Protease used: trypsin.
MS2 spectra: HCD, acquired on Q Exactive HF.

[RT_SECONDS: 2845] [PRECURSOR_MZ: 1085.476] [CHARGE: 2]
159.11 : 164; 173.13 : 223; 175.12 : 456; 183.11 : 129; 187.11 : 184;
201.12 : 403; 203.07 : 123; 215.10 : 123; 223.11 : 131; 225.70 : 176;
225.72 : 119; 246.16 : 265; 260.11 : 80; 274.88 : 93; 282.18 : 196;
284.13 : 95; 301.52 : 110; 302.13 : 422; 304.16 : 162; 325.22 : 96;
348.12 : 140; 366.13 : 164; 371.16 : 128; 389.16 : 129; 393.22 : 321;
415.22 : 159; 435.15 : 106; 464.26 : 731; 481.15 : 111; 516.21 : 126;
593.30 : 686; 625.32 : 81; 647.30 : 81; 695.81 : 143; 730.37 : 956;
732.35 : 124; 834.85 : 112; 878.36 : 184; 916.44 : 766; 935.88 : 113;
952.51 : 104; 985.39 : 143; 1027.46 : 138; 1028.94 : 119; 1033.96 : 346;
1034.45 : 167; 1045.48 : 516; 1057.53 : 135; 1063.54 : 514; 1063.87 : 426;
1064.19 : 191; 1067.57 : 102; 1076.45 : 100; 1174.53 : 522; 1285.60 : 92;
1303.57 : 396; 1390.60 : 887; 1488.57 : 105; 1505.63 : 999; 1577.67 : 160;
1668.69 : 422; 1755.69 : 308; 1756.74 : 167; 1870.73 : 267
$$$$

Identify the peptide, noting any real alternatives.
ISVDSYDSEEEWHEAFAR
Conf.: 0.99

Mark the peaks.
m/z 175.12: y1 +R
m/z 246.16: y2 +A
m/z 393.22: y3 +F
m/z 464.26: y4 +A
m/z 593.30: y5 +E
m/z 730.37: y6 +H
m/z 916.44: y7 +W
m/z 1045.48: y8 +E
m/z 1174.53: y9 +E
m/z 1303.57: y10 +E
m/z 1390.60: y11 +S
m/z 695.81: y11(2+)
m/z 1505.63: y12 +D
m/z 1668.69: y13 +Y
m/z 834.85: y13(2+)
m/z 878.36: y14(2+) +S
m/z 1870.73: y15 +D
m/z 935.88: y15(2+)
m/z 1028.94: y17(2+) +SV
m/z 201.12: b2 +IS
m/z 415.22: b4 +VD
m/z 1027.46: y8-18
m/z 183.11: b2-18
m/z 282.18: b3-18
m/z 647.30: b6-18
m/z 173.13: a2
m/z 159.11: int(SV-28)
m/z 187.11: int(SV)
m/z 203.07: int(DS)
m/z 215.10: int(VD)
m/z 284.13: int(SVD-18)
m/z 302.13: int(SVD)
m/z 348.12: int(DSY-18)
m/z 366.13: int(DSY)
m/z 481.15: int(DSYD)